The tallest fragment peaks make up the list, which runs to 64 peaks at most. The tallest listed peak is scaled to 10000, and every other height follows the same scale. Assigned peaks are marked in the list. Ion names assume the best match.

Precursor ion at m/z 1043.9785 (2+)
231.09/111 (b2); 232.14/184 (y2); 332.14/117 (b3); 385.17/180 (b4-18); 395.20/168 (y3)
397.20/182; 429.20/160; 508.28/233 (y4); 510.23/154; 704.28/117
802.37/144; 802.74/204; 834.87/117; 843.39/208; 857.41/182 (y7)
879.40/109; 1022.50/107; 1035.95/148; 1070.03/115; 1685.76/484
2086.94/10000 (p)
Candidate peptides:
1) TETAPGGSQTHYAYDLYGR | 90%
PTMs: none
Theoretical neutral mass: 2085.9392 Da
Precursor mass error: +1.6 ppm
Share of listed intensity explained: 83%
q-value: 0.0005
Measured neutral mass: 2085.942 Da
Order not shown by the fragments: T1-E2, A4-Y12, A13-D15, G18-R19

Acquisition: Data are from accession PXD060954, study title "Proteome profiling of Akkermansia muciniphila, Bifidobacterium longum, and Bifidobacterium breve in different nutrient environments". The sample was taken from Akkermansia muciniphila ATCC BAA-835. Conditions of this sample: strain: ATCC BAA-835; treatment: monoculture; medium: BHI base medium; material: cell pellet; time: 24 h. The digest was prepared with trypsin. Instrument = timsTOF Pro.